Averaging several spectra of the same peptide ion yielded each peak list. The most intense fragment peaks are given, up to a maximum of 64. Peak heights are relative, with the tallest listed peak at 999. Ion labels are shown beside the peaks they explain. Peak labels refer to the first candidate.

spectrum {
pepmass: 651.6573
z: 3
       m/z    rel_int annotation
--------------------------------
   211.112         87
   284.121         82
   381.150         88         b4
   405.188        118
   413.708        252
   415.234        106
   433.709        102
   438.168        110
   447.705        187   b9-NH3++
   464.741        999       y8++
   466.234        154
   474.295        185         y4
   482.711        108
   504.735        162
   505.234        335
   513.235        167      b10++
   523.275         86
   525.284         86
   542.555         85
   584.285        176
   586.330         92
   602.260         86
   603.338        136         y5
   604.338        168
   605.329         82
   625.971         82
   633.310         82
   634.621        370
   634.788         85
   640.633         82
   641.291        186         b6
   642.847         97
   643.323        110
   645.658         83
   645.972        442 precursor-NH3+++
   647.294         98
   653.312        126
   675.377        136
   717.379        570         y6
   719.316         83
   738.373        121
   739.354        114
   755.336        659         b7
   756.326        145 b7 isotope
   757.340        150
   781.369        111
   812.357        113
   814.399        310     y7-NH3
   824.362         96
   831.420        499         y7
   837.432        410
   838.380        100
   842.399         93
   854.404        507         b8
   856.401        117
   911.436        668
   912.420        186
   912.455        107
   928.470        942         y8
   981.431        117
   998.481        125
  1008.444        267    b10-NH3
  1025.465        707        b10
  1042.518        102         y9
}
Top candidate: AN[Deamidated]GHIFNVGNPNNEVTVR, confident, 99%
Modifications: deamidation on N2
Molecular formula: C83H129N27O28
Intensity explained: 52%
Bonds covered: 10 of 17
Order not fixed by the main ion series: A1-H4, I5-F6, V15-R18

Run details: The origin of the sample is Zea mays. Fragmentation technique: CID.